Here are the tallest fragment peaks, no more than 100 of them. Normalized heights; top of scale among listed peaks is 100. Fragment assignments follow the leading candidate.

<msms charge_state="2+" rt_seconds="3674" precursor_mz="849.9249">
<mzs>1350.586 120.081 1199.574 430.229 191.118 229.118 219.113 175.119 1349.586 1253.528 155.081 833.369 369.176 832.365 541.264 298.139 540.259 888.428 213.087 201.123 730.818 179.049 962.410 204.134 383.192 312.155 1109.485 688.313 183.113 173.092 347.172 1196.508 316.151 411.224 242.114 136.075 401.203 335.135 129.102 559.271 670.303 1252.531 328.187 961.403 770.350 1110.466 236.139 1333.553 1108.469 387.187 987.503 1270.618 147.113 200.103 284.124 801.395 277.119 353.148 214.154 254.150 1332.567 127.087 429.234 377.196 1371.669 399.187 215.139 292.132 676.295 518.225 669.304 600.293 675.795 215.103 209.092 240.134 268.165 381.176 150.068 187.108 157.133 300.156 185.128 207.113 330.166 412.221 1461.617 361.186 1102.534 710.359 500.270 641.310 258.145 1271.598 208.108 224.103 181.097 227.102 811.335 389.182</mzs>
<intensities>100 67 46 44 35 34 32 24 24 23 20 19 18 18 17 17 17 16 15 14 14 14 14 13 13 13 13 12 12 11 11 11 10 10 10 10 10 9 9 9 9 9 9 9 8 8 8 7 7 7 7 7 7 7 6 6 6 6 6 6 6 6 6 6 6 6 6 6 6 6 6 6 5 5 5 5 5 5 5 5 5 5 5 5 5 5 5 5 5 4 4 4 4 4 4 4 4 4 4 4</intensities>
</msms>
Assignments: 129.10 (y1-H2O), 147.11 (y1), 187.11 (y2-NH3), 201.12 (a2), 204.13 (y2), 229.12 (b2), 284.12 (internal-APD), 312.16 (internal-PDV), 316.15 (y3-NH3), 328.19 (b3), 330.17 (internal-SIE), 383.19 (internal-APDV), 387.19 (internal-DVTA), 399.19 (internal-PDVS), 411.22 (b4-H2O), 412.22 (y4-H2O), 429.23 (b4), 430.23 (y4), 500.27 (b5), 541.26 (y5-H2O), 559.27 (y5), 600.29 (y11 2+), 641.31 (internal-PDVSIE), 670.30 (y6-H2O), 688.31 (y6), 801.40 (y7), 888.43 (y8), 987.50 (y9), 1102.53 (y10), 1199.57 (y11), 1270.62 (y12), 1371.67 (y13)
Likeliest peptide: IDVTAPDVSIEEPEGK
Chance of being right: 99%
Lower-ranked matches: n/a
Modifications: none; Share of listed intensity explained: 32%; Taxon: Homo sapiens; Measured neutral mass: 1697.835 Da; Order not shown by the fragments: I1-D2, P13-E14
Probably mixed in: FAQPGSFEYEYAMR, charge 2, m/z 848.38; its peaks: 175.12 (y1), 219.11 (b2), 347.17 (b3), 377.20 (y3), 540.26 (y4), 669.30 (y5), 832.37 (y6), 961.40 (y7), 1108.47 (y8), 1252.53 (y10), 1349.59 (y11)

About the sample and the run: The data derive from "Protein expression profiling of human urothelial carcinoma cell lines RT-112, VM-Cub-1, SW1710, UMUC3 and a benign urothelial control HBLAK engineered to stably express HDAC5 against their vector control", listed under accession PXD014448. The biological material was derived from Homo sapiens. Conditions of this sample: strain: UM-UC-3; material: cultured cells; genotype: HDAC5 overexpression (lentiviral); health: urothelial carcinoma; medium: DMEM GlutaMAX with 10% fetal calf serum. The digest was prepared with trypsin. The instrument was Q Exactive, and the fragmentation method was HCD.